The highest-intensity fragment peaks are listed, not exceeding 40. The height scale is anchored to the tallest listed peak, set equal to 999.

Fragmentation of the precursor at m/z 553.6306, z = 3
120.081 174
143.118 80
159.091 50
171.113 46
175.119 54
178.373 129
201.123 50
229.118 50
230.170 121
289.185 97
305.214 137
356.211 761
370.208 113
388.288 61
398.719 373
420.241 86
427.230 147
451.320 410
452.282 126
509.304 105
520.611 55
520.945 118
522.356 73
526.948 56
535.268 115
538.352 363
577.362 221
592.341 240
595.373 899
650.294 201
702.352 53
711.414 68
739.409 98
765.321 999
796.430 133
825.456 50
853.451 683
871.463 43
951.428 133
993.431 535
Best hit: [TMTpro]-FGT[Phospho]FGGLGSK[TMTpro]
Estimated probability: 99%
PTMs: a TMTpro tag on the N-terminus, phosphorylation on T3 and a TMTpro tag on K10
Chemical formula: C61[13C]14H118N13[15N]4O22P
Precursor error: -1.6 ppm
Backbone bonds with an ion: 6 of 9
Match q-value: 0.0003
Source protein: AHNAK nucleoprotein (Ahnak, E9Q616)
Taxon: Mus musculus
Observed mass: 1657.870 Da
Residues the ladder does not order: T3-G6
Peak identities:
- immonium F, 120.081
- int. GL-CO, 143.118
- int. GL, 171.113
- y3-H2O²⁺, 289.185
- whole tag, 305.214
- y1, 451.320
- b1, 452.282
- b2, 509.304
- y2, 538.352
- y3-H2O, 577.362
- b3-H3PO4, 592.341
- y3, 595.373
- b4-H3PO4, 739.409
- b5-H3PO4, 796.430
- b6-H3PO4, 853.451
- b6, 951.428

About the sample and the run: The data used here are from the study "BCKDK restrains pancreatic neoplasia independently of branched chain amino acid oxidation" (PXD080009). The origin of the sample is Mus musculus. Sample details: material: pancreas tissue; extract: phosphopeptide enrichment (Fe-NTA). Cleaved with trypsin. For these measurements the instrument was Orbitrap Fusion Lumos and fragmentation was done by HCD.